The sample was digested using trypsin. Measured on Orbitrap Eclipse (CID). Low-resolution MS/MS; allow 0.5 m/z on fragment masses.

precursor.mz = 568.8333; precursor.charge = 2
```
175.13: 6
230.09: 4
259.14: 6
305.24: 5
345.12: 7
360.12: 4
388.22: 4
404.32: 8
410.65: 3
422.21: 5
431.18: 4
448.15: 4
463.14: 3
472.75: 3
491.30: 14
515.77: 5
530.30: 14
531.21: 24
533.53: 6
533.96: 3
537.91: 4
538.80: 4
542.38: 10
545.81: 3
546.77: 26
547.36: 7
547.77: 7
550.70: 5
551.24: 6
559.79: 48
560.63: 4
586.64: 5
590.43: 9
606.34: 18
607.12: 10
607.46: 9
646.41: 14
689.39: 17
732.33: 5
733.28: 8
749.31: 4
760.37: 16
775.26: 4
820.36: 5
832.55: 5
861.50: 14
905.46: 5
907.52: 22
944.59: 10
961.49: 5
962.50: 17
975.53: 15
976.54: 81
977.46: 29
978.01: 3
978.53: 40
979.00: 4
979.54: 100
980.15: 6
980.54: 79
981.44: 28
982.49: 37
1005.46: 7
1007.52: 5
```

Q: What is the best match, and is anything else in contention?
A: [+304.2071]-GEVVATTR [99%]

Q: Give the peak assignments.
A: y(1)+ at 175.13, y(2)-NH3+ at 259.14, y(3)-NH3+ at 360.12, y(7)++ at 388.22, y(4)-NH3+ at 431.18, b(2)+ at 491.30, y(5)-NH3+ at 530.30, y(5)+ at 547.36, precursor-H2O++ at 559.79, b(3)+ at 590.43, y(6)+ at 646.41, b(4)+ at 689.39, b(5)+ at 760.37, b(6)+ at 861.50, b(7)-H2O+ at 944.59, b(7)+ at 962.50

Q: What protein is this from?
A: alpha-amylase (KY5_6796, A0A291QK14), residues 671 to 678.

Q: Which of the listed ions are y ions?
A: y1, y5, y6 and y7.

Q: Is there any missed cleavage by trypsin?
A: There are none.